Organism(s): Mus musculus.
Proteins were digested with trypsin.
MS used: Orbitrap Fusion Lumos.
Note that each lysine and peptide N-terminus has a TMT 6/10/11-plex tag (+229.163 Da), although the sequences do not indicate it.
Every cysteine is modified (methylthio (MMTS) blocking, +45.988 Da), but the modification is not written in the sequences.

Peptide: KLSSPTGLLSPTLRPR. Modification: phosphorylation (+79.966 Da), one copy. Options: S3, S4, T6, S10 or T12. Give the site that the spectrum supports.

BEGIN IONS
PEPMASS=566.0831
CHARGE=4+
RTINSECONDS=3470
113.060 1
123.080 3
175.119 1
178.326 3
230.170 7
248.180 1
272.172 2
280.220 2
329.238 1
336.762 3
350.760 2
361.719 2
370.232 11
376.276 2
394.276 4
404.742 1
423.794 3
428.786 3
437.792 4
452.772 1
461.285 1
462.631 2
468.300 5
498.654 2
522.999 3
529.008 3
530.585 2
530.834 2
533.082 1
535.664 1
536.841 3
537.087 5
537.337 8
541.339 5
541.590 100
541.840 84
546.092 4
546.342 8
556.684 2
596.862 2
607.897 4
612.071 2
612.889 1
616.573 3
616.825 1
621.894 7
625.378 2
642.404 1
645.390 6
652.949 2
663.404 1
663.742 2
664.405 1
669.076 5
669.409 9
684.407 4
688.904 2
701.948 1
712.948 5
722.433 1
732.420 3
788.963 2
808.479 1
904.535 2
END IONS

S10 carries the modification: KLSSPTGLLS(ph)PTLRPR. With the modification on S10 there is a fit to y6 2+ at 370.232 and y5 at 642.404; with it on T12 there is not. What is seen for b6 2+ at 536.841 and b8 2+ at 621.894 fits S10 and does not fit T6. The site that agrees with b4 2+ at 437.792, b6 2+ at 536.841 and b8 2+ at 621.894 is S10 and not S4.

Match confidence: very high, 99%
Annotated peaks:
175.119	y1
230.170	intact tag
272.172	y2
350.760	b2 2+
361.719	y6-NH3 2+
370.232	y6 2+
394.276	b3 2+
404.742	y7-H3PO4 2+
428.786	b4-H2O 2+
437.792	b4 2+
461.285	y8-H3PO4 2+
536.841	b6 2+
541.590	parent-H3PO4 4+
541.840	parent-H3PO4 4+ isotope
546.342	y10-H3PO4 2+
596.862	y11-H3PO4 2+
612.889	b8-H2O 2+
621.894	b8 2+
625.378	y5-NH3
642.404	y5
645.390	y12-H3PO4 2+
688.904	y13-H3PO4 2+
712.948	b10-H3PO4 2+
722.433	y6-NH3
732.420	y14-H3PO4 2+
788.963	y15-H3PO4 2+
808.479	y7-H3PO4